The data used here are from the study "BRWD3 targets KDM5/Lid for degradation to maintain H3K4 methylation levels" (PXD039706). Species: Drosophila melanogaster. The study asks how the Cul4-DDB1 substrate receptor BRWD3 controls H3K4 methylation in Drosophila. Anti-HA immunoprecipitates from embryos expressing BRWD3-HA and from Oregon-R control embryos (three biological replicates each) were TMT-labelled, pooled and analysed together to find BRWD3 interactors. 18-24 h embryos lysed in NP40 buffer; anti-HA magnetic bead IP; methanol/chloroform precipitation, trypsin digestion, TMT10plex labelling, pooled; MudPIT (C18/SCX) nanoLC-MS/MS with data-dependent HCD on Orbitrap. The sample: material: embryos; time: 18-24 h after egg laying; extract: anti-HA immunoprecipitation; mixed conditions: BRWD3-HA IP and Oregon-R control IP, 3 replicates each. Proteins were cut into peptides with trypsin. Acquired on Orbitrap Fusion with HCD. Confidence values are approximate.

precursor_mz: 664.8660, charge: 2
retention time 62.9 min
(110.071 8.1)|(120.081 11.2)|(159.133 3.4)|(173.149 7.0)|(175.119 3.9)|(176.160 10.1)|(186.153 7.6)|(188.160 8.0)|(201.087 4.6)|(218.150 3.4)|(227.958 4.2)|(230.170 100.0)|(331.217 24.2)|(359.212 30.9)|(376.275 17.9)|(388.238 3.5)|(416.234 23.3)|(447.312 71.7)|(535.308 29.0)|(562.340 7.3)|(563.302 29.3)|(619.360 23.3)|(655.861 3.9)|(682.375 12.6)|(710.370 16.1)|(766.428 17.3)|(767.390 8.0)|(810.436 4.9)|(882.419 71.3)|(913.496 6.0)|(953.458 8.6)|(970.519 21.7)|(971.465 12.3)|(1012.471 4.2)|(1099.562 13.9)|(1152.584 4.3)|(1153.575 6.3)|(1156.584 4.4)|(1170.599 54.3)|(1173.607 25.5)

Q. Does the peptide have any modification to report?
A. Affirmative: a TMT 6/10/11-plex tag on the N-terminus and a TMT 6/10/11-plex tag on K8.

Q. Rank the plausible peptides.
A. [+229.1629]-EGFFGDAK[+229.1629], 99%

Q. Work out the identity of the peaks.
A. imm F at 120.08, whole tag at 230.17, a1 at 331.22, b1 at 359.21, y1 at 376.28, a2 at 388.24, b2 at 416.23, y2 at 447.31, a3 at 535.31, y3 at 562.34, b3 at 563.30, y4 at 619.36, p-H2O++ at 655.86, a4 at 682.38, b4 at 710.37, y5 at 766.43, b5 at 767.39, b6 at 882.42, y6 at 913.50, b7 at 953.46, y7 at 970.52

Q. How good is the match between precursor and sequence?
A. Calculated m/z 664.8662 implies an error of -0.3 ppm.

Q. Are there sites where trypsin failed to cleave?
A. None.

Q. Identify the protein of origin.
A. Dumpy, isoform Q (dpy, M9PB30), residues 2677 to 2684.